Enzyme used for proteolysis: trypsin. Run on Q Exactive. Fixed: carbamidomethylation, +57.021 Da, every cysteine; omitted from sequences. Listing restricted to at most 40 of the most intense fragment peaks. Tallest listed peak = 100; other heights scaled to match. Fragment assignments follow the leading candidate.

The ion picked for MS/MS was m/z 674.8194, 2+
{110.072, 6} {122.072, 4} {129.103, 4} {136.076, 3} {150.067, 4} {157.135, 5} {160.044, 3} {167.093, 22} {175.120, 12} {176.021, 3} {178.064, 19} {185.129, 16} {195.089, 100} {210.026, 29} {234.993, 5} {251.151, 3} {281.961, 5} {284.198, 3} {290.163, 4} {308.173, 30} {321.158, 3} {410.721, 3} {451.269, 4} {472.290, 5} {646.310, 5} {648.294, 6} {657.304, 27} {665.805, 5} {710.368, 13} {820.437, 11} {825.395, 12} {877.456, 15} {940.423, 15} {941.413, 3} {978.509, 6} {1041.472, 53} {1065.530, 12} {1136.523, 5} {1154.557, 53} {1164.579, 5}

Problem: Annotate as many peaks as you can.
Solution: 175.12 y1+; 451.27 y3+; 710.37 y5+; 825.40 y6+; 940.42 y7+; 1041.47 y8+; 1154.56 y9+; 646.31 y10++; 195.09 b2+; 308.17 b3+; 321.16 y2-NH3+; 290.16 b3-H2O+; 167.09 a2+; 251.15 int HL; 110.07 immonium H; 136.08 immonium Y

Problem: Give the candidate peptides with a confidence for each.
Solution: GHLTDDCVLYR
Est. probability: 99%

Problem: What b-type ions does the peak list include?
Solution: b2 and b3.

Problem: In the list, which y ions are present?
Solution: y1, y3, y5, y6, y7, y8, y9 and y10.

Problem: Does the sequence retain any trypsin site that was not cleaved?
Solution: Count: 0.